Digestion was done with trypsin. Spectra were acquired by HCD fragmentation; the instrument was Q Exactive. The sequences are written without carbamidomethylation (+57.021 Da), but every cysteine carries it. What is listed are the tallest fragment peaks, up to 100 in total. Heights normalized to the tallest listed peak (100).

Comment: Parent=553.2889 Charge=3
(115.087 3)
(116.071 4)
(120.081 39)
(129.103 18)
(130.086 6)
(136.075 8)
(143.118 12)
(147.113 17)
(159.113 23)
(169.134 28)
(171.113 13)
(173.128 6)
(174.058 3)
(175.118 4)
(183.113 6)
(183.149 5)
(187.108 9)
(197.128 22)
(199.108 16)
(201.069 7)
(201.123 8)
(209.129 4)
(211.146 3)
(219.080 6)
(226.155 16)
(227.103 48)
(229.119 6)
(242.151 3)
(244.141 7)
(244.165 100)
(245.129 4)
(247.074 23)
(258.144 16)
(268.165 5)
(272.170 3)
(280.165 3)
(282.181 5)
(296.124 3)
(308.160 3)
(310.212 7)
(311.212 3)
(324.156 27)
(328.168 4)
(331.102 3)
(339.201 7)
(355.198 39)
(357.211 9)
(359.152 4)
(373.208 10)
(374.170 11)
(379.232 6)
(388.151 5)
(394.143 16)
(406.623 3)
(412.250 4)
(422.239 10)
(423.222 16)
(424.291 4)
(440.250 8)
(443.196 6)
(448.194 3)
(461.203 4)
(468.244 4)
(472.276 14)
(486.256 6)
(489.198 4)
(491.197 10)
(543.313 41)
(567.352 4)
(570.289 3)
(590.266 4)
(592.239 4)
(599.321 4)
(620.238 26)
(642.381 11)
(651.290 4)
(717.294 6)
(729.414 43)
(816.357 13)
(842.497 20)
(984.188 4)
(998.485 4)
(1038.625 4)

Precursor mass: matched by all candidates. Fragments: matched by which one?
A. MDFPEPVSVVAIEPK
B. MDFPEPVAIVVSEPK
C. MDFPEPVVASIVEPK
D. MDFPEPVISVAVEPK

MDFPEPVISVAVEPK, labeled D. Matching b and y ions: 12 for A, 12 for B, 13 for C and 16 for D.

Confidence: 99%
Ions assigned: {"y1": 147.113, "y2": 244.165, "y3": 373.208, "y3^2": 187.108, "y4": 472.276, "y5": 543.313, "y6": 642.381, "y7": 729.414, "y8": 842.497, "y10": 1038.625, "b2": 247.074, "b3": 394.143, "b4": 491.197, "b5": 620.238, "b6": 717.294, "b7": 816.357, "y1-H2O": 129.103, "y1-NH3": 130.086, "y2-H2O": 226.155, "y3-H2O": 355.198, "a2": 219.080, "a5": 592.239, "internal VA-CO": 143.118, "internal PV-CO": 169.134, "internal VA": 171.113, "internal IS-CO": 173.128, "internal IS-H2O": 183.113, "internal PV": 197.128, "internal PE-CO": 199.108, "internal IS": 201.123, "internal PE": 227.103, "internal VE": 229.119, "internal FP": 245.129, "internal SVA": 258.144, "internal PVI": 310.212, "internal PEP": 324.156, "internal SVAV": 357.211, "internal FPE": 374.170, "internal PEPV": 423.222, "internal DFPE": 489.198, "internal PVISVA": 567.352, "immonium F": 120.081}